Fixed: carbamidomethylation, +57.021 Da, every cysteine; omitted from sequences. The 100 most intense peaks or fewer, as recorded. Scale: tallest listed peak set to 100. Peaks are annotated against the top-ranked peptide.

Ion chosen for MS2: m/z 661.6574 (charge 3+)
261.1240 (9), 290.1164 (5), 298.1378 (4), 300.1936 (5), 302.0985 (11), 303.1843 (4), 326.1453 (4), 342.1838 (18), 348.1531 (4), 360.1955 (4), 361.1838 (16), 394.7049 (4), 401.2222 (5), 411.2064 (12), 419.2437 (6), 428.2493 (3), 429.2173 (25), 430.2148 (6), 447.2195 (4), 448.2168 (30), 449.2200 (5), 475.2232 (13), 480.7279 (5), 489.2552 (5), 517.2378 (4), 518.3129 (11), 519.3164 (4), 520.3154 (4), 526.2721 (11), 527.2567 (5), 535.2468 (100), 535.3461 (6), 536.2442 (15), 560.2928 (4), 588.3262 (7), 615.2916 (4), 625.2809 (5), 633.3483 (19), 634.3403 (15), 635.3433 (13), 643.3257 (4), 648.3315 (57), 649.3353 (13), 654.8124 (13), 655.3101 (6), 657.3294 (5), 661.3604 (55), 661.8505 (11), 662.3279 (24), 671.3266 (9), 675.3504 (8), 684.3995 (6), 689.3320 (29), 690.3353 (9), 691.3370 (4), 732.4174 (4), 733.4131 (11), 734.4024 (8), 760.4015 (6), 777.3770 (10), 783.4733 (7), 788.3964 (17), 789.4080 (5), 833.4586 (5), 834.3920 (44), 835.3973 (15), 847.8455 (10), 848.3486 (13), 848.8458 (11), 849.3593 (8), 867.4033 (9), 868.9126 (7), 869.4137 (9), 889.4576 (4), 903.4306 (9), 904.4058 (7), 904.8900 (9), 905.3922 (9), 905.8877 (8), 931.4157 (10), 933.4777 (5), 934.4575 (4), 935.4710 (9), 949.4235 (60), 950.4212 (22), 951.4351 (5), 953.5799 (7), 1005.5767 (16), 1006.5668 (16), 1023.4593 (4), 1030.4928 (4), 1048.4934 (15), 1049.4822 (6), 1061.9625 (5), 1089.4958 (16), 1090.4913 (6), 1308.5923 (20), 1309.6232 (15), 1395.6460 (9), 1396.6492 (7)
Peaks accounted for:
361.1838  y3 +GER
448.2168  y4 +S
535.2468  y5 +S
648.3315  y6 +L
777.3770  y7 +E
834.3920  y8 +G
949.4235  y9 +D
475.2232  y9 2+
1048.4934  y10 +V
1308.5923  y12 +PY
654.8124  y12 2+
1395.6460  y13 +S
868.9126  y16 2+ +PML
588.3262  b5
675.3504  b6 +S
935.4710  b8 +PY
517.2378  y5-H2O
931.4157  y9-H2O
1030.4928  y10-H2O
261.1240  internal PY
302.0985  internal DGE
342.1838  internal PML
348.1531  internal SPY
360.1955  internal PYV
429.2173  internal PMLS
526.2721  internal PMLSP
689.3320  internal PMLSPY
449.2200  y4 iso1
649.3353  y6 iso1
655.3101  y12 2+ iso1
690.3353  internal PMLSPY iso1
691.3370  internal PMLSPY iso2
835.3973  y8 iso1
869.4137  y16 2+ iso1
950.4212  y9 iso1
1396.6492  y13 iso1
Top candidate: FVPMLSPYVDGELSSGER
Est. probability: 99%
Modifications: none | Formula: C88H135N21O29S | Monoisotopic mass: 1981.9455 Da | Share of listed intensity explained: 54% | Backbone bonds with an ion: 11 of 17

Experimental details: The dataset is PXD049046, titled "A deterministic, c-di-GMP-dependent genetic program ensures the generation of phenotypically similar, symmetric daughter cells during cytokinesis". Sample source (organism): Myxococcus xanthus. Conditions of this sample: material: cells; treatment: biotin 100 µM and cephalexin 35 µg/ml; time: 4 h; medium: 1% CTT liquid medium; extract: streptavidin enrichment of biotinylated proteins, on-bead tryptic digest. The sample was digested using trypsin. Note that the data were acquired on Orbitrap Exploris 480 with HCD fragmentation.